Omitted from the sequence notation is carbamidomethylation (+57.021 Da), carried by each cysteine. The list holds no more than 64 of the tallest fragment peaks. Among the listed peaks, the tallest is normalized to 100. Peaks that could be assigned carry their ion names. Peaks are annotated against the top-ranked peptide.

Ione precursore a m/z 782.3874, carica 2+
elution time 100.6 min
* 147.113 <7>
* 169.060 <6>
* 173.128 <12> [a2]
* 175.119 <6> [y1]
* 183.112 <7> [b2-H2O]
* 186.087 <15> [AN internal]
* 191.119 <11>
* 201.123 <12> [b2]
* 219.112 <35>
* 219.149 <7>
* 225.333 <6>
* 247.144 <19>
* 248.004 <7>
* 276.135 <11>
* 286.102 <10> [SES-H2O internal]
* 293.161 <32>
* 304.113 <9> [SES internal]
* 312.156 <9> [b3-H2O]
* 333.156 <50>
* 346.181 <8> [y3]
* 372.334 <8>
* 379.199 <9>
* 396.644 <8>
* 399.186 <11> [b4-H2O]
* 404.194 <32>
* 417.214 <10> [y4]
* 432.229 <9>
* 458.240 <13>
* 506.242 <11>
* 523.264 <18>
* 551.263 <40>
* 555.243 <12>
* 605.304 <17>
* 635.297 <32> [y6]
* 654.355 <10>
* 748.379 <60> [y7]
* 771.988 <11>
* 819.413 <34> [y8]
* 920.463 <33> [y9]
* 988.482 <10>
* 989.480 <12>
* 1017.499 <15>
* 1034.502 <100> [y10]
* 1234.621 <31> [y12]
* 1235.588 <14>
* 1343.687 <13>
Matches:
1. LSESINTALSMANGR [low]
2. LSESINTAISMANGR [very low]

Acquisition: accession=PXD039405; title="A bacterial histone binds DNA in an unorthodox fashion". Conditions of this sample: organism: Bdellovibrio bacteriovorus; material: cells; extract: whole cell extract; method: Q Exactive, HCD, 120 min gradient. Proteolysis: trypsin. Fragment ions were generated by HCD.